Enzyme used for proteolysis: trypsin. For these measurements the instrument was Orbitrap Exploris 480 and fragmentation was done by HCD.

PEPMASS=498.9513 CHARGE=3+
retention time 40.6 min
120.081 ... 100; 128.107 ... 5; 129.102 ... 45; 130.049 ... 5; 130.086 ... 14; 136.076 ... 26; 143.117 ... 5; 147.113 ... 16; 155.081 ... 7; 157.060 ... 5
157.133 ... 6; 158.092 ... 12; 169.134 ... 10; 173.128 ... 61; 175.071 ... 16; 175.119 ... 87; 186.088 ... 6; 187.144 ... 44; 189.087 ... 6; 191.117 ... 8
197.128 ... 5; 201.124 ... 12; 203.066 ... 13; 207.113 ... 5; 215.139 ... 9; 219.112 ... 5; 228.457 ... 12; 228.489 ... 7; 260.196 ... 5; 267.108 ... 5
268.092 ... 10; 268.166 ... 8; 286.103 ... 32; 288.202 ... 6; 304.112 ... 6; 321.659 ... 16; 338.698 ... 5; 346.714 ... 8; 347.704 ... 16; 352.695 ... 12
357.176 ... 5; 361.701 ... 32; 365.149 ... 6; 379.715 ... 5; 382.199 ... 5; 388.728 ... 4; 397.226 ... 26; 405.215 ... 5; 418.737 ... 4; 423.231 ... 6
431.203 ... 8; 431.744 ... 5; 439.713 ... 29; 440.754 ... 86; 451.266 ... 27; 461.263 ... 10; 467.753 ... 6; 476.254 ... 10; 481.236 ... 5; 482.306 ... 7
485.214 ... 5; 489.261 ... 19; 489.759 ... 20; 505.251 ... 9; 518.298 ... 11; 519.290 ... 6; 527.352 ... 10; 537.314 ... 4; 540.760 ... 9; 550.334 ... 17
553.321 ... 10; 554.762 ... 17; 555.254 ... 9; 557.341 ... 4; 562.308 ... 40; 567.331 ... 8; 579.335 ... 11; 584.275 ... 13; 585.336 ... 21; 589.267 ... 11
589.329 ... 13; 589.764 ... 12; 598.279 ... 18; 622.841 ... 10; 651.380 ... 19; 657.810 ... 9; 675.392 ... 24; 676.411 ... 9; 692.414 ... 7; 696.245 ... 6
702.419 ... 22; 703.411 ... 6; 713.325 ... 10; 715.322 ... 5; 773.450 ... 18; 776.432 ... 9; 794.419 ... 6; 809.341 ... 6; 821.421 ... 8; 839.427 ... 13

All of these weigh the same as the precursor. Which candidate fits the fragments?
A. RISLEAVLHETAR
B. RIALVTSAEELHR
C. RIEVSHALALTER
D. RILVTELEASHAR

Which one? C, RIEVSHALALTER. b and y ions with a match: 2 for A, 1 for B, 9 for C and 1 for D.

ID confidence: 99%
Peak labels:
175.119 → y1
405.215 → y3
518.298 → y4
589.329 → y5
702.419 → y6
773.450 → y7
585.336 → b5
361.701 → b6++
397.226 → b7++
158.092 → y1-NH3
191.117 → b3-H2O++
567.331 → b5-H2O
352.695 → b6-H2O++
537.314 → b10-NH3++
557.341 → a5